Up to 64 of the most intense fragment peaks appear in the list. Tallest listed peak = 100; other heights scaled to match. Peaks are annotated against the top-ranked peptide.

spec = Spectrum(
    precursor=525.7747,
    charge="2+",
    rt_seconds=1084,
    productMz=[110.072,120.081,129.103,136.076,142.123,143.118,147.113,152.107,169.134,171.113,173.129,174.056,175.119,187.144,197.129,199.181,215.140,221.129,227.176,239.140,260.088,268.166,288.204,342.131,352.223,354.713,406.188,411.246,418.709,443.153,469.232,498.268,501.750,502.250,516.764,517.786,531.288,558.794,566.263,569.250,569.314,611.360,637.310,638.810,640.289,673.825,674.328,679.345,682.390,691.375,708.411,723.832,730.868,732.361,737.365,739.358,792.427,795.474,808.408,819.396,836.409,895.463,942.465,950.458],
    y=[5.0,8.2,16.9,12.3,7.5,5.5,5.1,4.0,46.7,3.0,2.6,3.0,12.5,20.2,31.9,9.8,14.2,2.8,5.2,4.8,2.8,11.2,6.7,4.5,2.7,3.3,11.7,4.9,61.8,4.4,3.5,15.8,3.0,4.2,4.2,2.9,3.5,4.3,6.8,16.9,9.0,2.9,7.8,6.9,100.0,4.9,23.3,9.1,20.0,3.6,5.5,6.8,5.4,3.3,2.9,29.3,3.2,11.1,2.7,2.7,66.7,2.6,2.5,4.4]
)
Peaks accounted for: {"y1 +R": 175.119, "y3 +GC[+71.0371]": 406.188, "y4 +Y": 569.250, "y5 +A": 640.289, "y6 +V": 739.358, "y7 +P": 836.409, "y7 2+": 418.709, "y8 2+ +T": 469.232, "b2 +LT": 215.140, "b2-H2O": 197.129, "a2": 187.144, "internal-VA-CO": 143.118, "internal-VA": 171.113, "internal-PVA": 268.166, "immonium Y": 136.076}
Top candidate: LTPVAYGC[+71.0371]R (leaning)
Neutral mass: 1049.535 Da

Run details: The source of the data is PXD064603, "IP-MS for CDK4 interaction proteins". Biological source: Homo sapiens. Sample conditions: strain: HEK-293T; material: cells; genotype: Flag empty vector; treatment: anti-Flag immunoprecipitation; time: 48 h after transfection; extract: Flag M2-agarose pull-down, SDS-PAGE. Cleaved with trypsin. Acquisition details: instrument Orbitrap Fusion Lumos, fragmentation HCD.